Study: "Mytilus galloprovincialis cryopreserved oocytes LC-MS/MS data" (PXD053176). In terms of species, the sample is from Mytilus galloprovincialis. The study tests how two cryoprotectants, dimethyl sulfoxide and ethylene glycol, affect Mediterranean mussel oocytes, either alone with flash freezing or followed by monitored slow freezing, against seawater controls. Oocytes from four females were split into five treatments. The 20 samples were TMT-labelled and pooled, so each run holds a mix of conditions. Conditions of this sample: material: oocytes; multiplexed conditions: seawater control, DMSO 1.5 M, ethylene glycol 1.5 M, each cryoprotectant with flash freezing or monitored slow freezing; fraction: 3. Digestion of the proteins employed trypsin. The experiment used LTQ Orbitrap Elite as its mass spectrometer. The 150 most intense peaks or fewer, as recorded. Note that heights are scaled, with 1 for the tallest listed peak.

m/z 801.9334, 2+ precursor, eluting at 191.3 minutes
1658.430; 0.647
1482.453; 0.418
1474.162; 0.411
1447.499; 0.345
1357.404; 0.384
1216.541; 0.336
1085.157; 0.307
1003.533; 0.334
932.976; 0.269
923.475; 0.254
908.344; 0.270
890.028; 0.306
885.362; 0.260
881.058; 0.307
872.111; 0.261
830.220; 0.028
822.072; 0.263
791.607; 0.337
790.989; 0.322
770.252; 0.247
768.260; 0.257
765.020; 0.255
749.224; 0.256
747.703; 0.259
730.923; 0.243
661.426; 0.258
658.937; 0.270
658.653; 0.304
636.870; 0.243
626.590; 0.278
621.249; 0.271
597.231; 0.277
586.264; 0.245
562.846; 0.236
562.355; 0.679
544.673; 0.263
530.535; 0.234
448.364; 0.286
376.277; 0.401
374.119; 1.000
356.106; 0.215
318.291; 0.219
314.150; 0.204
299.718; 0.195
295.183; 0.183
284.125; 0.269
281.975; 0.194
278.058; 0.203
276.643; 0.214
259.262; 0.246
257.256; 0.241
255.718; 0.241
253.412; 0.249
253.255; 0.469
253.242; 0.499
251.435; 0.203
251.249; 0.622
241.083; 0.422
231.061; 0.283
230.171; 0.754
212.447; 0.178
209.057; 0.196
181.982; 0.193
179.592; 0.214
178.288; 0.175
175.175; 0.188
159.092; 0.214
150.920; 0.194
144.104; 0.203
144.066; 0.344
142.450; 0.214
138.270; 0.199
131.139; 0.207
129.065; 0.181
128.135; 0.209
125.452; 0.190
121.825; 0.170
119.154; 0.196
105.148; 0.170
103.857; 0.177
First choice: [Acetyl]-TDDVLNLEVWK[TMT6plex]
Reliability: confident
Mods: acetylation on the N-terminus and a TMT 6/10/11-plex tag on K11
Elemental formula: C70[13C]4H116N15[15N]O23
Calculated mass: 1601.8504 Da
Precursor error: +1.2 ppm
Matched intensity: 20%
Bonds covered: 5 of 10
Protein match: Metaxin (MGAL_10B080881, A0A8B6C5T7)
Stretches of unproven order: V4-E8
Matched peaks: reporter ion at 128.135, reporter ion at 131.139, b1 at 144.066, imm. W at 159.092, tag ion at 230.171, b2-H2O at 241.083, b3-H2O at 356.106, b3 at 374.119, y1 at 376.277, y2 at 562.355, y3 at 661.426